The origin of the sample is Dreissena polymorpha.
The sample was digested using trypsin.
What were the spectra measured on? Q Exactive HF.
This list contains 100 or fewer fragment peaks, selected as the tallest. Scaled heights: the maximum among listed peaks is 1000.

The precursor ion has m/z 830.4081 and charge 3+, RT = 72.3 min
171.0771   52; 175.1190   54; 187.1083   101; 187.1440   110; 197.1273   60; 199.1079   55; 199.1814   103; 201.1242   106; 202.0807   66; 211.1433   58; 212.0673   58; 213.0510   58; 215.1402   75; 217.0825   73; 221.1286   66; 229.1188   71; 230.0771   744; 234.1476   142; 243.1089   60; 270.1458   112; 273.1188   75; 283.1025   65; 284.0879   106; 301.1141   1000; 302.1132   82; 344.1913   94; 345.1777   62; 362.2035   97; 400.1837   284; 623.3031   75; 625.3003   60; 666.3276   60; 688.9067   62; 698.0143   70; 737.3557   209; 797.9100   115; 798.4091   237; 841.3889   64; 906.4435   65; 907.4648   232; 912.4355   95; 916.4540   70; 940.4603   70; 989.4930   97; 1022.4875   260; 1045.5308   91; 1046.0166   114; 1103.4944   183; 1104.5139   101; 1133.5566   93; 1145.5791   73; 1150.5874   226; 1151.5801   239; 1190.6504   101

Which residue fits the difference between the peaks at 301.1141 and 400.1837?
Gap: 99.0696 | Match: valine (V) | Residue mass: 99.0684

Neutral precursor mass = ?
2488.202 Da. Working: subtract the proton mass 1.00728 from the m/z, then multiply by 3.

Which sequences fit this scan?
#1 NDAVMKDITDHVKDAVNNFQSK - 99%

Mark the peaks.
234.1476 is y(2), 362.2035 is y(3), 737.3557 is y(6), 907.4648 is y(8), 1022.4875 is y(9), 1150.5874 is y(10), 1045.5308 is y(18)^2, 230.0771 is b(2), 301.1141 is b(3), 400.1837 is b(4), 1103.4944 is b(10), 344.1913 is y(3)-H2O, 345.1777 is y(3)-NH3, 1133.5566 is y(10)-NH3, 212.0673 is b(2)-H2O, 213.0510 is b(2)-NH3, 283.1025 is b(3)-H2O, 284.0879 is b(3)-NH3, 202.0807 is a(2), 273.1188 is a(3), 187.1440 is int IT-CO, 197.1273 is int IT-H2O, 201.1242 is int DI-CO, 215.1402 is int IT, 217.0825 is int TD, 229.1188 is int DI

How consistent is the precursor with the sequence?
With a calculated m/z of 830.4078, the error comes to +0.3 ppm.

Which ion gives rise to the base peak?
m/z 301.1141 is labelled b(3), which refers to the first 3 residues (NDA), charge 1+.

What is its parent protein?
Apple domain-containing protein (DPMN_077637, A0A9D3YR08), residues 123 to 144.